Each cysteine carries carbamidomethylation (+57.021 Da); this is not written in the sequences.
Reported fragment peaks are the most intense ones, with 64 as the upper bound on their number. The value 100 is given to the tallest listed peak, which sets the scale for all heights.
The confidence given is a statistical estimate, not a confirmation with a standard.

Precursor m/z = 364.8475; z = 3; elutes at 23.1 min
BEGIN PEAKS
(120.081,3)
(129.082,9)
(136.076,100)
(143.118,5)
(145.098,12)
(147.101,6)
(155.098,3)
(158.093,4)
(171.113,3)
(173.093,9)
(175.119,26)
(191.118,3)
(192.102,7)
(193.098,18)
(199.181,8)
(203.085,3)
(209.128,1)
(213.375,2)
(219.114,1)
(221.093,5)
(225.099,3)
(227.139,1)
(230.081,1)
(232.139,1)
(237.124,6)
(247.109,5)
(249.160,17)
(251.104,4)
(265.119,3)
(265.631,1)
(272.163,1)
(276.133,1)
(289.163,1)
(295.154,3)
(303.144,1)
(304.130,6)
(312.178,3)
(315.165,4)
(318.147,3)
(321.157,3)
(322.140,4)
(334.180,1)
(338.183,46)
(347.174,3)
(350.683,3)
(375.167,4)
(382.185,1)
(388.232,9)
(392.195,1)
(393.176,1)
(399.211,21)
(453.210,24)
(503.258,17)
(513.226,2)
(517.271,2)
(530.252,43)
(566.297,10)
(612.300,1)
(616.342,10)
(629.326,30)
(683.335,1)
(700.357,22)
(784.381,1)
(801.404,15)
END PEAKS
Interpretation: AGYTAVMSHR (prob. 99%)
Modifications: none
Theoretical neutral mass: 1091.5182 Da
Precursor mass error: +2.2 ppm
Intensity explained: 65%
Cleavages seen: 7 of 9
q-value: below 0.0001
Protein's organism: Brucella abortus
Observed mass: 1091.521 Da
Marked peaks: imm. Y at 136.076; int AV-CO at 143.118; int TA-CO at 145.098; y1-NH3 at 158.093; int AV at 171.113; int TA at 173.093; y1 at 175.119; int GY-CO at 193.098; int GY at 221.093; int SH at 225.099; int YT-CO at 237.124; int YT-H2O at 247.109; int YT at 265.119; y4++ at 265.631; int TAV at 272.163; y2-NH3 at 295.154; int GYT-H2O at 304.130; y2 at 312.178; y5++ at 315.165; int VMS at 318.147; int GYT at 322.140; y6++ at 350.683; b4-H2O at 375.167; y3-NH3 at 382.185; b4 at 393.176; y3 at 399.211; y4-NH3 at 513.226; y4 at 530.252; y5-NH3 at 612.300; y5 at 629.326; y6-NH3 at 683.335; y6 at 700.357; y7-NH3 at 784.381; y7 at 801.404

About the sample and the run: The biological source of the sample is Brucella abortus. Brucella abortus was exposed for 3 h to seven single stresses (serum, nutrient starvation, acid/heat/salt/osmotic, peroxide/nitric oxide, oxygen deficiency, iron limitation, polymyxin B) and a combined multi-stress, then compared with a control grown in tryptic soy broth. Label-free proteomics quantified the proteome changes, with two biological and two technical replicates per condition. Digestion protease: trypsin. Instrument for these spectra: Q Exactive.